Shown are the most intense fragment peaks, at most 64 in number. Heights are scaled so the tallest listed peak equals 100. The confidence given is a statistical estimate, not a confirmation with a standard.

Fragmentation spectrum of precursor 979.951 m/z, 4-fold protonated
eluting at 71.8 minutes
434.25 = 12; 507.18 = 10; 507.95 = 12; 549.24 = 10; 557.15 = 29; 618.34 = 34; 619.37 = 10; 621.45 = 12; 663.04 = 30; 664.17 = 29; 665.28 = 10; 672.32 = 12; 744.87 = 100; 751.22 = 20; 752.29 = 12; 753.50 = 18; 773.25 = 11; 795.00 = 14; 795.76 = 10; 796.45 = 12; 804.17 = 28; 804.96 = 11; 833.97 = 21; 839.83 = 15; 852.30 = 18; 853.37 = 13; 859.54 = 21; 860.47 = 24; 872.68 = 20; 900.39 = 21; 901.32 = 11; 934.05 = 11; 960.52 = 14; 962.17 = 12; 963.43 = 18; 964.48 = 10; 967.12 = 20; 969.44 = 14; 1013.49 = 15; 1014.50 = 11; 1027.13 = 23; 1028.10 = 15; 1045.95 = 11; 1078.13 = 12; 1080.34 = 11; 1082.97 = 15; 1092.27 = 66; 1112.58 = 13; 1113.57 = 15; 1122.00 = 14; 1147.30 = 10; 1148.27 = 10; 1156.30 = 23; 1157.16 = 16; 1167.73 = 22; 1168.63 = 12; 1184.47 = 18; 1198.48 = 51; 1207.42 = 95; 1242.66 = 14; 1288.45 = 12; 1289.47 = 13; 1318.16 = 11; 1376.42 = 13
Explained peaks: y4 at 434.25, y5 at 549.24, b3 at 618.34, b3 iso1 at 619.37, y7 at 751.22, y7 iso1 at 752.29, y8 at 852.30, y8 iso1 at 853.37, b6 at 900.39, b6 iso1 at 901.32, y19++ at 969.44, b7 at 1013.49, b7 iso1 at 1014.50, y20++ at 1027.13, y10 at 1080.34, b8 at 1112.58, y22++ at 1156.30, y24++ at 1288.45
Match: (tmt)-MQEPGQIVETYTEEDPEGAMSVVSVETSDDGTTR (very likely, 90%)
Mods: a TMT 6/10/11-plex tag on the N-terminus
Monoisotopic mass: 3915.7717 Da
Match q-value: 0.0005
Taxon: Homo sapiens
Measured neutral mass: 3915.775 Da

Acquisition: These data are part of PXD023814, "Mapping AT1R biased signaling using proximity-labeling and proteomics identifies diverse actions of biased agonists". The sample was sourced from Homo sapiens. Cleaved with trypsin. Peptides were fragmented with CID. The fragment scans are low resolution (about ±0.5 m/z).